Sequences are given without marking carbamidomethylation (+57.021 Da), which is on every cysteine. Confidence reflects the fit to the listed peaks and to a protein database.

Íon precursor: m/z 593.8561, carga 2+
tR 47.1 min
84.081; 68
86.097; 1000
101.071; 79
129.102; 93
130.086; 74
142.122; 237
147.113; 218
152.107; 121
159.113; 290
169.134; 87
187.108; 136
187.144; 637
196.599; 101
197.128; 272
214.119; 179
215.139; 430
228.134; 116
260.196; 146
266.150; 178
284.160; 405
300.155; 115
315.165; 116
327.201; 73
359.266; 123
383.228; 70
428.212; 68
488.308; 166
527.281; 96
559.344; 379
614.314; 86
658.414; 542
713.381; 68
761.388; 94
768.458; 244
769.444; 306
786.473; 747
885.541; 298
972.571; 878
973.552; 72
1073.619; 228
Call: LTSVQVAEVIK
Reliability: 99%
Other candidates: none close
Monoisotopic mass: 1185.6969 Da; Precursor error: +0.6 ppm; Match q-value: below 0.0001; Protein match: Armadillo-like helical domain-containing protein (SMACR_08114, A0A8S8ZCU3); Order not shown by the fragments: none
Peak identities: 84.08 is immonium K-NH3; 86.10 is immonium L/I; 101.07 is immonium Q; 129.10 is y1-H2O; 130.09 is y1-NH3; 147.11 is y1; 159.11 is internal SV-CO; 187.11 is internal SV; 187.14 is a2; 197.13 is b2-H2O; 215.14 is b2; 228.13 is internal VQ; 260.20 is y2; 284.16 is b3-H2O; 300.16 is internal VAE; 315.17 is internal SVQ; 327.20 is internal VQV; 359.27 is y3; 383.23 is b4-H2O; 428.21 is internal QVAE; 488.31 is y4; 559.34 is y5; 658.41 is y6; 768.46 is y7-H2O; 769.44 is y7-NH3; 786.47 is y7; 885.54 is y8; 972.57 is y9; 1073.62 is y10

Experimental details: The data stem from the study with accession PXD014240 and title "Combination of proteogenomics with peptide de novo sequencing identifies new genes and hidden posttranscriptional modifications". Species: Sordaria macrospora. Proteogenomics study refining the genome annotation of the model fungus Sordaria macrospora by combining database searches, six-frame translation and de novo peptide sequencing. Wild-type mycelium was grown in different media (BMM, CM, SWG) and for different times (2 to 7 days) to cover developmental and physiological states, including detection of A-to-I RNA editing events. Conditions of this sample: strain: R19027 (wild type); genotype: wild type; genome: PRJNA391581; material: mycelium; time: 7 days; medium: BMM liquid medium; method: trypsin digestion, pH 8. Cleaved with trypsin.